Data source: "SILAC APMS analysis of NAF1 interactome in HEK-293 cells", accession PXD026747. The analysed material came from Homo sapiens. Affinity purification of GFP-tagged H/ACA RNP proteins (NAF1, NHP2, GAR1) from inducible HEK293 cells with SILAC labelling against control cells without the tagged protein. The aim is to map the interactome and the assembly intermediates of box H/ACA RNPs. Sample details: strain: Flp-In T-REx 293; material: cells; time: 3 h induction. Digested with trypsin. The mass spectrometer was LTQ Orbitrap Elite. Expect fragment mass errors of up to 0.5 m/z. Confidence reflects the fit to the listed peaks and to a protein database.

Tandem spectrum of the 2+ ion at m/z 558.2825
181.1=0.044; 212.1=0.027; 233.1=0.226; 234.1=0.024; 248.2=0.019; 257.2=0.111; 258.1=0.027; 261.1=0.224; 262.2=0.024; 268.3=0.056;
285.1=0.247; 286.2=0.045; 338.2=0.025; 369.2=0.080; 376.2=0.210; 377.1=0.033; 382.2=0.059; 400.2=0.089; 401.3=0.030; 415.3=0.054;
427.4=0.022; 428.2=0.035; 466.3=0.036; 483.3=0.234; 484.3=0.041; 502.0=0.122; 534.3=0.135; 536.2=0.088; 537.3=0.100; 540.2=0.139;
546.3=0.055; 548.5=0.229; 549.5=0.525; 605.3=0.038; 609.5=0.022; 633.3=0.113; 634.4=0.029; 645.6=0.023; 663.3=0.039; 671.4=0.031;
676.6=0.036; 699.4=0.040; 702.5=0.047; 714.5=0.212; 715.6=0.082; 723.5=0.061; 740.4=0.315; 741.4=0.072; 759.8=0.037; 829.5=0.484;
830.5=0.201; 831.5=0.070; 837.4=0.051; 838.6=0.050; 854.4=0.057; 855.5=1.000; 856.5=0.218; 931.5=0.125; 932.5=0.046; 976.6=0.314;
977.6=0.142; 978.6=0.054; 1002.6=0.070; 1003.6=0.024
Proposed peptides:
* LFDWANTSR(+6.02) [99%]
Molecular formula: C44[13C]6H72N14O15 | Calculated mass: 1114.5503 Da | Error: +0.1 ppm | Matched intensity: 54% | Precursor neutral mass: 1114.550 Da | Residues the ladder does not order: W4-A5
Ion assignments: y7 at 855.5, prec-H2O(2+) at 549.5, y6 at 740.4, y4 at 483.3, a2 or y4-H2O(2+) at 233.1, b2 at 261.1, y7 M+1 at 856.5, b3 at 376.2, a4 at 534.3, y8(2+) at 502.0, b5 at 633.3, y5-NH3 at 537.3, y5-H2O at 536.2, y3 at 369.2, y6 M+1 at 741.4, y8 at 1002.6, y2 at 268.3, y7-H2O at 837.4, y1 at 181.1, y4 M+1 at 484.3, a5 at 605.3, y4-NH3 at 466.3, b3 M+1 at 377.1, b5 M+1 at 634.4, y8 M+1 at 1003.6